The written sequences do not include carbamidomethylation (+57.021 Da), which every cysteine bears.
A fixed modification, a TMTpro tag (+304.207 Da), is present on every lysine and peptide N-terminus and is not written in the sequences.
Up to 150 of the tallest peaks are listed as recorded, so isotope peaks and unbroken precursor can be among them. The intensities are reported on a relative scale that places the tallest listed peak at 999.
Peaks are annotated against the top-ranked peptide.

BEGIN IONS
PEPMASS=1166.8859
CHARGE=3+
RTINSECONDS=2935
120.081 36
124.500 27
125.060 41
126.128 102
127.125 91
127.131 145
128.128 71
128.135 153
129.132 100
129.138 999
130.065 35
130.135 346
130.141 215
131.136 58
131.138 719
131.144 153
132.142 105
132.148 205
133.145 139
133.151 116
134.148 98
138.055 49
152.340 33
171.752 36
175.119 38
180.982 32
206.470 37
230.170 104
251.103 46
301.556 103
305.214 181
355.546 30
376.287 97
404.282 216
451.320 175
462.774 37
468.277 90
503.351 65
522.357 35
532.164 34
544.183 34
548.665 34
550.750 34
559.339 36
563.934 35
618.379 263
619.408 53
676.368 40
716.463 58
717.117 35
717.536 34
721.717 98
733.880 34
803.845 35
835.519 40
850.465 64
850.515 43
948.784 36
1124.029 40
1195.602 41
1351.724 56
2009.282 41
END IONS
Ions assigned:
mz,ion
129.138,reporter ion
131.138,reporter ion
130.135,reporter ion
618.379,b(3)+
404.282,b(1)+
130.141,reporter ion
132.148,reporter ion
305.214,tag ion
451.320,y(1)+
128.135,reporter ion
131.144,reporter ion
127.131,reporter ion
133.145,reporter ion
133.151,reporter ion
132.142,reporter ion
126.128,reporter ion
129.132,reporter ion
134.148,reporter ion
376.287,a(1)+
127.125,reporter ion
128.128,reporter ion
503.351,b(2)+
850.465,b(5)-H2O+
131.136,reporter ion
716.463,y(4)+
1351.724,y(10)+
619.408,y(3)+
251.103,int(YS)
676.368,y(10)++
120.081,F immonium
522.357,y(2)+
733.880,y(11)++
Best candidate: VVDYSQFQESDDADEDYGRDSGPPAK
Match confidence: very likely, 90%
Calculated mass: 3497.6356 Da
Precursor mass error: +0.1 ppm
Stretches of unproven order: Y4-E15, Y17-G22

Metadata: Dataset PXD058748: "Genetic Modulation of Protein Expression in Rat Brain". Sample source (organism): Rattus norvegicus. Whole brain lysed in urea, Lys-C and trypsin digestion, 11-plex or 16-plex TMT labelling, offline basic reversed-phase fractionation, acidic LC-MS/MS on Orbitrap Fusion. Sample details: material: whole brain. The digest was prepared with trypsin. Fragment spectra were generated by HCD and measured on Orbitrap Fusion.